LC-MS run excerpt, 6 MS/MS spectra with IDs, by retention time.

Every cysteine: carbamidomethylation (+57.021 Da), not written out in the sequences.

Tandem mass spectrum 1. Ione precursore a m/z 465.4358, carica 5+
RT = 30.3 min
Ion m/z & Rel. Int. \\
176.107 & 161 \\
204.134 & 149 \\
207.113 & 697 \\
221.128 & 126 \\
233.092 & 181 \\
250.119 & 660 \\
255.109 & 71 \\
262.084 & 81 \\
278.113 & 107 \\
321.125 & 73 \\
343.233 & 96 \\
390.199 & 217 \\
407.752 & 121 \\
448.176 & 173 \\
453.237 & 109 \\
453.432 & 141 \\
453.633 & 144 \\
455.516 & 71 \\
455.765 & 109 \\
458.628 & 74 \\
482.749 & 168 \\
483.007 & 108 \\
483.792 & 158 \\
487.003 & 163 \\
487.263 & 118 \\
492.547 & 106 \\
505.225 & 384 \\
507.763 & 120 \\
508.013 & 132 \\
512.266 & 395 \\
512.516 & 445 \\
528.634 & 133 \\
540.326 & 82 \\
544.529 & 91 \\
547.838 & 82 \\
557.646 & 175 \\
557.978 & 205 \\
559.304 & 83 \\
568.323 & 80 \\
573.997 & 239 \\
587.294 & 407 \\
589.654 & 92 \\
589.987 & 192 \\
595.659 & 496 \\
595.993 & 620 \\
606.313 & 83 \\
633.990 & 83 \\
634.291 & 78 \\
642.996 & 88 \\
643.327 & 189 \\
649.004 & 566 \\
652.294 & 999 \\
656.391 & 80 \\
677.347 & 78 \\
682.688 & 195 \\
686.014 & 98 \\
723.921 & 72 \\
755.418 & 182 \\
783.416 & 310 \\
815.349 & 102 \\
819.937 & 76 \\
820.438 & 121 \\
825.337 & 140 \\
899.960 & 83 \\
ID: [Carbamyl]-SFTCNSHLVRHLRTHTGEK
Probability correct: 0.90
Explained intensity: 26%; Protein match: Zinc finger protein 202 (ZNF202, O95125); Taxon: Homo sapiens; Residues the ladder does not order: S1-F2, L8-K19
Peak labels: {"a2": 250.119, "b2": 278.113, "y13³⁺": 528.634, "y14³⁺": 557.646, "y14³⁺ isotope": 557.978, "y15³⁺": 595.659, "y15³⁺ isotope": 595.993, "y16³⁺": 649.004, "y17³⁺": 682.688, "y12²⁺": 723.921}

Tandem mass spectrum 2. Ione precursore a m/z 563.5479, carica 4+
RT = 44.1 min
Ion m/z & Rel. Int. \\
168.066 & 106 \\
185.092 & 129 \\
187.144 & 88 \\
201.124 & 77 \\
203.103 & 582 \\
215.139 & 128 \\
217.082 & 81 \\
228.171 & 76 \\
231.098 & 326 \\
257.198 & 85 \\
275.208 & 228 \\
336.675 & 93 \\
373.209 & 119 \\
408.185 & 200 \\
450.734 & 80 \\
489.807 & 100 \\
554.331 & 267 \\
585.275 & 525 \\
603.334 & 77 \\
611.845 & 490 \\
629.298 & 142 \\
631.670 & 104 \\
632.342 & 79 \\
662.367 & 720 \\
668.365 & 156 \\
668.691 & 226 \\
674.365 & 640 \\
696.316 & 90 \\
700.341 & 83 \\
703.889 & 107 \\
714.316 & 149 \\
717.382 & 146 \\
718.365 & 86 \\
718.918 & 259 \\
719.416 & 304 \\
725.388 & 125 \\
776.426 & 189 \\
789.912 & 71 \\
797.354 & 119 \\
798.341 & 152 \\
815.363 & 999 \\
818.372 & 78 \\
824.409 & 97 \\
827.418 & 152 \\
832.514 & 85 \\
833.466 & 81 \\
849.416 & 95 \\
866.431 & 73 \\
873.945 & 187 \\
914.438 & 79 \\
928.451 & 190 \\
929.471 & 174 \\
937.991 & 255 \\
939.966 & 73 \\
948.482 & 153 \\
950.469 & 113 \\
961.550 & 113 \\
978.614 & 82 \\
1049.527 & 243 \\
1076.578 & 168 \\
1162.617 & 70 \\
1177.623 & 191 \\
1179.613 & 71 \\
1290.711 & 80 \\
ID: TEQRNADLTDETSRLFVKK
Probability correct: 0.99
Explained intensity: 59%; Protein match: YEATS domain-containing protein 2 (YEATS2, Q9ULM3); Taxon: Homo sapiens; Residues the ladder does not order: R4-N5, T12-V17
Peak labels: {"LT-CO internal": 187.144, "a2": 203.103, "LT internal": 215.139, "TD internal": 217.082, "VK internal": 228.171, "b2": 231.098, "y2-H2O": 257.198, "y2": 275.208, "b7²⁺": 408.185, "y8²⁺": 489.807, "y9²⁺": 554.331, "y10-NH3²⁺": 603.334, "y10²⁺": 611.845, "b5": 629.298, "y16³⁺": 631.670, "y11²⁺": 662.367, "y17³⁺": 674.365, "b6": 700.341, "y18³⁺": 717.382, "y12²⁺": 718.918, "y12²⁺ isotope": 719.416, "y13²⁺": 776.426, "b7-H2O": 797.354, "b7-NH3": 798.341, "b7": 815.363, "b8": 928.451, "y8": 978.614}

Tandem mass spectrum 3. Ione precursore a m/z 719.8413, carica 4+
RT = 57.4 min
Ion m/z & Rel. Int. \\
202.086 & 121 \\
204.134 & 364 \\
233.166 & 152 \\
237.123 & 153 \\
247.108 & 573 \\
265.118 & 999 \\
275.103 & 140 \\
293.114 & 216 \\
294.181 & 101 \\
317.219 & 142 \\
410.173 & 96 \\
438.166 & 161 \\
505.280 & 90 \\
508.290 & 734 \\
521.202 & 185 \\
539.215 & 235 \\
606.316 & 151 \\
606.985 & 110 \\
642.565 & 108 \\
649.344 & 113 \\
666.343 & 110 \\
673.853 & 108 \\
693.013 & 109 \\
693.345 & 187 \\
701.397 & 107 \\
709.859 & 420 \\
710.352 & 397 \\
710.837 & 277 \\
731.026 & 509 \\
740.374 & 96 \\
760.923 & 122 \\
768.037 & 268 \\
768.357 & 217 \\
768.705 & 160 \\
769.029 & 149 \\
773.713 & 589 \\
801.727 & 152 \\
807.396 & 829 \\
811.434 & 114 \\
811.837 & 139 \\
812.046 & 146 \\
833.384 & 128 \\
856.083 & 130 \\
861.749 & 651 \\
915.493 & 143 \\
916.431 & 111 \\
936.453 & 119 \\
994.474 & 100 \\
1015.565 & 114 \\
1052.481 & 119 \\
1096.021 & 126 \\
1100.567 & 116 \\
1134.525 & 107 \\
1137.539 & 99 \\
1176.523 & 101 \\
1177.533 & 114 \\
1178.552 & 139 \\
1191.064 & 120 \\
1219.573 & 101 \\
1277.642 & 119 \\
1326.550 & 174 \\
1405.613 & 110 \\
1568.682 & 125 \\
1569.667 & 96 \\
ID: EYYTQNMEREISNSDGTRPVGMLGK via the M+1 peak
Probability correct: 0.90
Explained intensity: 54%; Protein match: Pre-mRNA-splicing factor RBM22 (RBM22, Q9NW64); Taxon: Homo sapiens; Residues the ladder does not order: E1-Y2, M7-E8, R9-I11, N13-D15, G16-R18, P19-V20, G21-M22, G24-K25
Peak labels: {"y2": 204.134, "a2": 265.118, "b2-H2O": 275.103, "b2": 293.114, "y3": 317.219, "b3-H2O": 438.166, "y5": 505.280, "y10²⁺": 508.290, "b4-H2O": 539.215, "y17³⁺": 606.316, "y13²⁺": 666.343, "y19³⁺": 693.013, "y19³⁺ isotope": 693.345, "y7": 701.397, "y14²⁺": 709.859, "y20³⁺": 731.026, "y21³⁺": 773.713, "y22³⁺": 807.396, "y23³⁺": 861.749, "y10": 1015.565, "y20²⁺": 1096.021, "b20-NH3²⁺": 1177.533, "b10-H2O": 1326.550}

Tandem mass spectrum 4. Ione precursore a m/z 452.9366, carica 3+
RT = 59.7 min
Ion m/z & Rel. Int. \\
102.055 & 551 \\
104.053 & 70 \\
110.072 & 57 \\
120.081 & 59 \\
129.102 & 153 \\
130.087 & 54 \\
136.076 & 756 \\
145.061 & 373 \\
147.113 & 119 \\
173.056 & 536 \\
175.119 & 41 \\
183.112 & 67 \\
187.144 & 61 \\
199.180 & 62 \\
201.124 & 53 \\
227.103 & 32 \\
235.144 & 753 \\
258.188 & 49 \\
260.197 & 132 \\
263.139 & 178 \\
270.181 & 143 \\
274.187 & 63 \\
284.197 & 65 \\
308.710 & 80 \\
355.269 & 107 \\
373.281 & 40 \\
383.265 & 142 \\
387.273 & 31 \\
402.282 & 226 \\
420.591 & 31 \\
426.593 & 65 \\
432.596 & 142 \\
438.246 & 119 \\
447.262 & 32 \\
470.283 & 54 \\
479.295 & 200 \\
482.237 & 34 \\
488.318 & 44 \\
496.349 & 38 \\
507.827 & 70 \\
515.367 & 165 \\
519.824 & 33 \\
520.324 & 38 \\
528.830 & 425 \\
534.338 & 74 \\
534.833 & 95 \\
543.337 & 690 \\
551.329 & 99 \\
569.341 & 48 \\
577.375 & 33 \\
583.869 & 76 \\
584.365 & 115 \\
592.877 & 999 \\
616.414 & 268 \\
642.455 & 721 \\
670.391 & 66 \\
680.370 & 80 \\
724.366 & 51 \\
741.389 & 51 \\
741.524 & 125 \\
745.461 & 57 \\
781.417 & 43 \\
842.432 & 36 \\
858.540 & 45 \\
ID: [Carbamyl]-EVARLETLVRK
Probability correct: 0.99
Explained intensity: 42%; Protein match: Nuclear mitotic apparatus protein 1 (NUMA1, Q14980); Taxon: Homo sapiens; Residues the ladder does not order: V2-A3, V9-R10
Peak labels: {"E immonium": 102.055, "y1-H2O": 129.102, "y1-NH3": 130.087, "a1": 145.061, "y1": 147.113, "b1": 173.056, "y4²⁺": 258.188, "y5²⁺": 308.710, "y3": 402.282, "p-NH3³⁺": 447.262, "b4-NH3": 482.237, "y8²⁺": 507.827, "y4": 515.367, "y9-H2O²⁺": 534.338, "y9-NH3²⁺": 534.833, "y10-H2O²⁺": 583.869, "y10-NH3²⁺": 584.365, "y10²⁺": 592.877, "y5": 616.414, "b6-NH3": 724.366, "b6": 741.389, "y6": 745.461, "b7": 842.432, "y7": 858.540}

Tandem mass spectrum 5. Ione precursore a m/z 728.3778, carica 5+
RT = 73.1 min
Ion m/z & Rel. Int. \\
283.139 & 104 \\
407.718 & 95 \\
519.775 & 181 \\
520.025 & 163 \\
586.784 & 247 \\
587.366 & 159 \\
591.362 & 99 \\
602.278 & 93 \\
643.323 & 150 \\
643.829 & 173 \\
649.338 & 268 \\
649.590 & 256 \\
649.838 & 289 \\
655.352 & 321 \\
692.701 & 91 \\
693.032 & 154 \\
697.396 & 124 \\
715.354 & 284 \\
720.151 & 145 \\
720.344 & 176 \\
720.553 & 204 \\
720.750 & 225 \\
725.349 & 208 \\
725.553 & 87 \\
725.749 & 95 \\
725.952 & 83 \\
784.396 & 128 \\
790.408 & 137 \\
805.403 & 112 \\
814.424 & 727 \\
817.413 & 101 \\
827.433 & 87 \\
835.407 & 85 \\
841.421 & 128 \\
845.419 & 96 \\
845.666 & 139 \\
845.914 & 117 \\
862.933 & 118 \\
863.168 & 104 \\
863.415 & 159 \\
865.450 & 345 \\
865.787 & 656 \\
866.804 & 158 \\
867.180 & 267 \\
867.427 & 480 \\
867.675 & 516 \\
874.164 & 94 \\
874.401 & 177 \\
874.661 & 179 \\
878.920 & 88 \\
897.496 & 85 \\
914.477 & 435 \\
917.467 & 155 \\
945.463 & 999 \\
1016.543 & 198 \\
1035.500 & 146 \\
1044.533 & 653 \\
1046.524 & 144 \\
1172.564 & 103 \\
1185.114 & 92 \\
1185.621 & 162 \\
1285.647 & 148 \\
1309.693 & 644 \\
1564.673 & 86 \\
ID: [Carbamyl]-EIRCIVMVPQWGTHQTVHLPGQLPQHEYLK
Probability correct: 0.90
Explained intensity: 49%; Protein match: Pre-mRNA-processing-splicing factor 8 (PRPF8, Q6P2Q9); Taxon: Homo sapiens; Residues the ladder does not order: E1-C4, P9-Q10, W11-L19, P20-L23, Q25-K30
Peak labels: {"PGQ internal": 283.139, "b6²⁺": 407.718, "b4": 602.278, "y11²⁺": 655.352, "b5": 715.354, "y20³⁺": 790.408, "b6": 814.424, "y6": 817.413, "y22³⁺": 865.450, "y22³⁺ isotope": 865.787, "b14-NH3²⁺": 867.427, "y7": 914.477, "a7": 917.467, "b7": 945.463, "a8": 1016.543, "b8": 1044.533, "y20²⁺": 1185.114, "y20²⁺ isotope": 1185.621, "y11": 1309.693}

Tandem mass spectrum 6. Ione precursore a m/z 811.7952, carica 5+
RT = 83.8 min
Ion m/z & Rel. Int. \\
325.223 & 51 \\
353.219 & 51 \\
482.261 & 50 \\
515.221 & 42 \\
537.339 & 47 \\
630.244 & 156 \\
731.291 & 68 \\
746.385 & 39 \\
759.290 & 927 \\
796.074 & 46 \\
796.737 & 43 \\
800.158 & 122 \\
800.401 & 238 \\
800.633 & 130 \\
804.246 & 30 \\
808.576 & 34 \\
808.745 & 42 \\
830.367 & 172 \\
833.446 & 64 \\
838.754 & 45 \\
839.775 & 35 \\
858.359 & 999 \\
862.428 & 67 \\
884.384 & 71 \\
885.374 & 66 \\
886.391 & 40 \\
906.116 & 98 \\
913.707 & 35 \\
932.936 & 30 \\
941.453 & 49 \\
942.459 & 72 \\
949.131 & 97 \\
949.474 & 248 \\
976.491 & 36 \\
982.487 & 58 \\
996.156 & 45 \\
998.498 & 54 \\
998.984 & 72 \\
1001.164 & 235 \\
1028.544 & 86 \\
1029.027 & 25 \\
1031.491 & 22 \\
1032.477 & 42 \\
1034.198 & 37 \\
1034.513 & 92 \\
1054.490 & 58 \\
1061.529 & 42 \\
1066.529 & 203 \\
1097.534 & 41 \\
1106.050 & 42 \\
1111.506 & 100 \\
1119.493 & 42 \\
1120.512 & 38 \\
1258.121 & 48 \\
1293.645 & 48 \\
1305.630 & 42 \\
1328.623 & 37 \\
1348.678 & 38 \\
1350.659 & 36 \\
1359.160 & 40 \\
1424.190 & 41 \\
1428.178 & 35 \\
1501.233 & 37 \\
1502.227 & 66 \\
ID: RNEDDEVPVGVEMAENTDNPLRCPVRLYEFYLSK
Probability correct: 0.90
Explained intensity: 61%; Protein match: Zinc finger MYM-type protein 4 (ZMYM4, Q5VZL5); Taxon: Homo sapiens; Residues the ladder does not order: R1-D4, E15-L27, Y28-K34
Peak labels: {"VPVG internal": 353.219, "PVGVE internal": 482.261, "b4": 515.221, "b5": 630.244, "a6": 731.291, "b6": 759.290, "a7": 830.367, "y20³⁺": 838.754, "b7": 858.359, "y21³⁺": 862.428, "b16-NH3²⁺": 884.384, "y22³⁺": 906.116, "y23³⁺": 949.131, "y7": 949.474, "y25³⁺": 1001.164, "y26³⁺": 1034.198, "b9": 1054.490, "y27³⁺": 1066.529, "b10": 1111.506, "y25²⁺": 1501.233}

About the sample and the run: The sample was sourced from Homo sapiens. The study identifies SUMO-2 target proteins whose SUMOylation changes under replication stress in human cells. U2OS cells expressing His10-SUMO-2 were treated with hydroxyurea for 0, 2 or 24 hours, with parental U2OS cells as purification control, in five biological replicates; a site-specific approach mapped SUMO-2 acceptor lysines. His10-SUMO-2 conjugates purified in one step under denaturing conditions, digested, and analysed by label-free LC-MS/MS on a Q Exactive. Experimental condition: strain: U2OS; treatment: hydroxyurea; time: 24 h; extract: His10-SUMO-2 conjugate purification (denaturing). Enzyme: trypsin. Fragmentation technique: HCD.